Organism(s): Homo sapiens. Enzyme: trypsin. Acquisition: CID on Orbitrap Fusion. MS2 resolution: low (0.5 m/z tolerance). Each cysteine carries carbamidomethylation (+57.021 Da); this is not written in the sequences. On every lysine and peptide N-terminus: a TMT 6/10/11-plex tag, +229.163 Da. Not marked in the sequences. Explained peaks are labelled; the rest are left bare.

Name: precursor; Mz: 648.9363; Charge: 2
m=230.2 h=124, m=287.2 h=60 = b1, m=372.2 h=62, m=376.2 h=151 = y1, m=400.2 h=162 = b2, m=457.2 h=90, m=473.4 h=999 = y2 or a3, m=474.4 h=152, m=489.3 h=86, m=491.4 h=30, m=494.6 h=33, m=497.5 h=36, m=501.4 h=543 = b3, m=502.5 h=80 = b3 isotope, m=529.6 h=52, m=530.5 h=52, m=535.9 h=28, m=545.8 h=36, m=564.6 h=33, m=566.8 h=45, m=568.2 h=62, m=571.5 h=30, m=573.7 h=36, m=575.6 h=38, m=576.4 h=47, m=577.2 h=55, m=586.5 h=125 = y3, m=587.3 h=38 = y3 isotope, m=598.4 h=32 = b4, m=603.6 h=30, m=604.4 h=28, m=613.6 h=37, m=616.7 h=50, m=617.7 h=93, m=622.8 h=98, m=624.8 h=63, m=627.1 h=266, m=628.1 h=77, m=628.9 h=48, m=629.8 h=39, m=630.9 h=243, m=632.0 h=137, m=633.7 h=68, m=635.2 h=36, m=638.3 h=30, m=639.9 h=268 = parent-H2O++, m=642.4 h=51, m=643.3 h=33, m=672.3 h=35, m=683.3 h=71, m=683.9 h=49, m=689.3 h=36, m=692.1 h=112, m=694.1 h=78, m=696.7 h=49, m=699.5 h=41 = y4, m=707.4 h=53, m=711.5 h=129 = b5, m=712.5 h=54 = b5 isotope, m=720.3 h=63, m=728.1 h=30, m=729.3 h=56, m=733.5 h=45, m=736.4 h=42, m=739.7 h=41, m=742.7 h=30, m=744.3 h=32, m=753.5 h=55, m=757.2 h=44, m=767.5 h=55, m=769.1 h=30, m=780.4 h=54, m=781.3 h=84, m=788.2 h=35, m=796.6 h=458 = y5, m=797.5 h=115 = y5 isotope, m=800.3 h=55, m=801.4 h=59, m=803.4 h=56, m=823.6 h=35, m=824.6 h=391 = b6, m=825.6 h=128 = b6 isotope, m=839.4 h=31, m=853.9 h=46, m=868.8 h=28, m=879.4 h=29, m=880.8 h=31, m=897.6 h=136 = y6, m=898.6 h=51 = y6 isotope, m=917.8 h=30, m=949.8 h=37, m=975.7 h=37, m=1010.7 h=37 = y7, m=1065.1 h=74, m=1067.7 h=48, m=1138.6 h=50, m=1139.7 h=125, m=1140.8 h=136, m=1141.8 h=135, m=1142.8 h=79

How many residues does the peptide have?
8 residues.

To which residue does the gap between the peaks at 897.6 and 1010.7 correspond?
Gap: 113.1 | Match: leucine or isoleucine (L/I) | Residue mass: 113.1

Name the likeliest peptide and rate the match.
GLTPLLPK (confidence 99%)

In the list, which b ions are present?
b1, b2, b3, b4, b5 and b6.

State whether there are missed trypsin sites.
No missed cleavages.